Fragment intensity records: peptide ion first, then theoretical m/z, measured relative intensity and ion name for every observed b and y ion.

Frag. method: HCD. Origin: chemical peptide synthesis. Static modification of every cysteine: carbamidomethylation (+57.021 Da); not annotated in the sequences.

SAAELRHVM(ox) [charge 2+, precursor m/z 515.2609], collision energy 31
<pre>
159.076(270) "b2"
166.053(999) "y1"
230.114(120) "b3"
265.122(140) "y2"
336.187(30) "y5++"
359.156(100) "b4"
383.204(180) "b7++"
400.708(50) "y6++"
402.181(50) "y3"
432.738(180) "b8++"
436.226(360) "y7++"
471.745(180) "y8++"
472.240(60) "b5"
558.282(100) "y4"
628.341(90) "b6"
671.366(160) "y5"
765.400(260) "b7"
800.408(160) "y6"
871.445(250) "y7"
942.483(20) "y8"
</pre>

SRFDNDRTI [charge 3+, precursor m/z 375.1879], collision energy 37
<pre>
132.102(377) "y1"
233.150(197) "y2"
244.140(999) "b2"
389.251(491) "y3"
391.209(295) "b3"
446.207(82) "b7++"
504.278(442) "y4"
506.236(704) "b4"
618.321(115) "y5"
620.279(115) "b5"
735.306(213) "b6"
</pre>

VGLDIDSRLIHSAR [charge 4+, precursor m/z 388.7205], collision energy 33
<pre>
157.097(40) "b2"
175.119(150) "y1"
235.627(50) "y4++"
246.156(20) "y2"
313.854(50) "y8+++"
333.188(140) "y3"
389.891(10) "y10+++"
426.762(10) "y7++"
428.234(10) "y11+++"
470.278(879) "y8++"
527.791(360) "y9++"
583.331(60) "y5"
584.333(370) "y10++"
641.847(999) "y11++"
696.415(70) "y6"
700.351(20) "b7"
</pre>